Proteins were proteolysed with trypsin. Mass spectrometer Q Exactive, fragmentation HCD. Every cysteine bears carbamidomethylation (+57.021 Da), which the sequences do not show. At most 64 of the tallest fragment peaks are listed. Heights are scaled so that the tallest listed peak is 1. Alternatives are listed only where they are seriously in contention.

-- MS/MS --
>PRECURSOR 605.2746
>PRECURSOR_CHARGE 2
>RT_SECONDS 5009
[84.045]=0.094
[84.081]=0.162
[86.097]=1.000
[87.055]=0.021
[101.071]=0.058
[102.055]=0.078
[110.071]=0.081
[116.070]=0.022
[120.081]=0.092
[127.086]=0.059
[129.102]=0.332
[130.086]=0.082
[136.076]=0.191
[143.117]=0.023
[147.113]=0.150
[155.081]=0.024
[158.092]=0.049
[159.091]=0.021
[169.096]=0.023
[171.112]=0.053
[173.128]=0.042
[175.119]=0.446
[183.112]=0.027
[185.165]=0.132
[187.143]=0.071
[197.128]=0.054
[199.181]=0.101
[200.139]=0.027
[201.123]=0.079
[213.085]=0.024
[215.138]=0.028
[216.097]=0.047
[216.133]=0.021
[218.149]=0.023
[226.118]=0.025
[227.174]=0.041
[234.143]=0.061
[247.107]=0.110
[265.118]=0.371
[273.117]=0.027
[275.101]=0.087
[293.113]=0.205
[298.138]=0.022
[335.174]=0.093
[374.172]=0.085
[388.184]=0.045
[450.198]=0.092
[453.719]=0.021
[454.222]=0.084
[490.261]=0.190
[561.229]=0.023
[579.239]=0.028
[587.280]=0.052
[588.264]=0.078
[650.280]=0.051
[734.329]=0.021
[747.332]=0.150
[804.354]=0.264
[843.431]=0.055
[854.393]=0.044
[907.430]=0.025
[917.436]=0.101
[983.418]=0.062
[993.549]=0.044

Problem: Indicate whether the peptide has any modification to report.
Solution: Yes. To report: deamidation on N8.

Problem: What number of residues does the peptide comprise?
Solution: Number of residues: 11.

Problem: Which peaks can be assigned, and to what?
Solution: 84.05 immonium E-H2O, 84.08 immonium K-NH3, 86.10 immonium L/I, 102.06 a_1+, 127.09 int GP-CO, 129.10 y_1-H2O+, 130.09 y_1-NH3+, 136.08 immonium Y, 143.12 int IG-CO, 147.11 y_1+, 155.08 int GP, 169.10 int PA, 171.11 int IG, 226.12 int GPA, 265.12 a_2+, 275.10 b_2-H2O+, 293.11 b_2+, 298.14 int PAE, 335.17 y_3+, 374.17 y_7++, 388.18 b_3-H2O+, 450.20 y_4+, 561.23 y_5-H2O+, 579.24 y_5+, 650.28 y_6+, 747.33 y_7+, 804.35 y_8+, 917.44 y_9+

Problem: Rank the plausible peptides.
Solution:
1. EYIGPAEN(deam)GMK, probability 99%

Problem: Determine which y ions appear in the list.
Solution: y1, y3, y4, y5, y6, y7, y8 and y9.

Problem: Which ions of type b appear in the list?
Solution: b2.

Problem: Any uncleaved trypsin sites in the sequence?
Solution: Zero missed sites.